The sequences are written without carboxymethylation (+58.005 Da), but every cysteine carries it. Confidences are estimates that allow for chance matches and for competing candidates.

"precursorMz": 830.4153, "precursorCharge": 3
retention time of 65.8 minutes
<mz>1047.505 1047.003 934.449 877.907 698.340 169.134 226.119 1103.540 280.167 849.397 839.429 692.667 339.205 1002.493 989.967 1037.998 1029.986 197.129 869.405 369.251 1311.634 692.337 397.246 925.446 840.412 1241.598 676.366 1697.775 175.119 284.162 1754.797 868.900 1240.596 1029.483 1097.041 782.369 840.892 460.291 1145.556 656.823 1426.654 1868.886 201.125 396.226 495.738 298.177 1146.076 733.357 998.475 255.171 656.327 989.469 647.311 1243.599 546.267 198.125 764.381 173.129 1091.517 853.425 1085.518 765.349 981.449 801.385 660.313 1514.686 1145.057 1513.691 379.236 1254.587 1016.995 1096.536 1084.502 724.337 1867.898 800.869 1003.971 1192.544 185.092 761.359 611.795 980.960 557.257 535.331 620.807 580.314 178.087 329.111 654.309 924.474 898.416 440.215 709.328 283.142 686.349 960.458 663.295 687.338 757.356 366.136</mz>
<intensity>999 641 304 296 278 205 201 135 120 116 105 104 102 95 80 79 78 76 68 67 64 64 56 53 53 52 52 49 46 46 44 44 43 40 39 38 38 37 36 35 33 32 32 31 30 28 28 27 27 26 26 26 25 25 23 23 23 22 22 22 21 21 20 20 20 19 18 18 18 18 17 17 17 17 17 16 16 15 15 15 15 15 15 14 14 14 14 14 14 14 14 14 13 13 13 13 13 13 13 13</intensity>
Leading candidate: LSPVPQLGPSSDAHTYYSESVVR, 99%
PTMs: none
Calculated monoisotopic mass: 2488.2234 Da
Mass error: +0.3 ppm
Explained intensity: 79%
Precursor neutral mass: 2488.224 Da
Stretches of unproven order: L1-S2, S18-E19, S20-V22
Peak assignments: 1047.505 y19^2 M+1, 1047.003 y19^2, 934.449 y17^2, 877.907 y16^2, 169.134 internal PV-CO, 226.119 internal PQ, 1103.540 y9, 280.167 b3-H2O, 849.397 y15^2, 839.429 y7, 339.205 internal PQL, 1002.493 y8, 989.967 y18-NH3^2, 1037.998 y19-H2O^2, 197.129 internal PV, 869.405 y16-NH3^2, 369.251 a4, 1311.634 y11, 397.246 b4, 925.446 y17-H2O^2, 1241.598 y10 M+1, 676.366 y6, 1697.775 y15, 175.119 y1, 284.162 internal SPV, 1754.797 y16, 868.900 y16-H2O^2, 1240.596 y10, 1097.041 y20^2 M+1, 840.892 y15-NH3^2, 460.291 y4, 1145.556 y21^2 M+1, 1426.654 y12, 1868.886 y17 M+1, 201.125 b2, 396.226 internal PQLG, 298.177 b3, 998.475 y18^2, 656.327 y11^2, 989.469 y18-H2O^2, 647.311 y11-H2O^2, 198.125 internal PQ-CO, 173.129 a2, 1085.518 y9-H2O, 1514.686 y13 M+1, 1145.057 y21^2, 1513.691 y13, 379.236 b4-H2O, 1096.536 y20^2, 1867.898 y17, 800.869 y14^2, 185.092 internal SP, 611.795 y10-H2O^2, 620.807 y10^2, 580.314 internal PQLGPS, 757.356 y13^2

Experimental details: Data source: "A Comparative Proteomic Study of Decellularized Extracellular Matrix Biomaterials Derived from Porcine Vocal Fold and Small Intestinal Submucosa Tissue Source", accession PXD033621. The sample was prepared from Sus scrofa. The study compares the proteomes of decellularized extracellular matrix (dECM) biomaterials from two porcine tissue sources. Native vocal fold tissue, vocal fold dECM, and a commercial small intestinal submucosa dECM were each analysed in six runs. The sample: material: vocal fold; treatment: decellularized. Digestion enzyme: trypsin. Tandem mass spectra were obtained on Orbitrap Fusion.